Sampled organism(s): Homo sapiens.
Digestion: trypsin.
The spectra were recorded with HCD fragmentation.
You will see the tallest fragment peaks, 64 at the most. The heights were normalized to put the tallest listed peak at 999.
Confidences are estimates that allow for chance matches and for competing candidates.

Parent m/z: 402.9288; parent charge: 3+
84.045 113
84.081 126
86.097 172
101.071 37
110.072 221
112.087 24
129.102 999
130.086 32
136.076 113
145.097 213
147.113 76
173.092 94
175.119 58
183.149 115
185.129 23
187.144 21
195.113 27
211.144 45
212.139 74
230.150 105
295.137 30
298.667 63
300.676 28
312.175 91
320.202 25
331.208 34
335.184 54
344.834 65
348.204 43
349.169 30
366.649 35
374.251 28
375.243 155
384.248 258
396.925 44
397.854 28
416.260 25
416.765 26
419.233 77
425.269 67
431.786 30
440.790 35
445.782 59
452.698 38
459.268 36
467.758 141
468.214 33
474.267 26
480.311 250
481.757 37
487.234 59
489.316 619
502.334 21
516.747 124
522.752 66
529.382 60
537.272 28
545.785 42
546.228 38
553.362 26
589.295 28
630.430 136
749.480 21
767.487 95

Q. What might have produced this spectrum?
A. TKPIHTIIRK [99%]

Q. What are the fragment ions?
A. 84.081: imm. K-NH3, 86.097: imm. L/I, 110.072: imm. H, 112.087: imm. R-NH3, 129.102: y1-H2O, 130.086: y1-NH3, 147.113: y1, 183.149: internal PI-CO, 211.144: internal PI, 212.139: b2-H2O, 230.150: b2, 348.204: internal PIH, 375.243: y6-H2O++, 384.248: y6++, 396.925: precursor-H2O+++, 431.786: y7-H2O++, 440.790: y7++, 480.311: y8-H2O++, 489.316: y8++, 529.382: y4, 553.362: y9++, 630.430: y5, 749.480: y6-H2O, 767.487: y6

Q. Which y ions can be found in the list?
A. y1, y4, y5, y6, y7, y8 and y9.

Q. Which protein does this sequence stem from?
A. MAX gene-associated protein (MGA, Q8IWI9), residues 1033 to 1042.

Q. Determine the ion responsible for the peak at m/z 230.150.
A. m/z: 230.150 | Ion: b2 | Description: the first 2 residues (TK), charge 1+

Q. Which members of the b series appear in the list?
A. b2.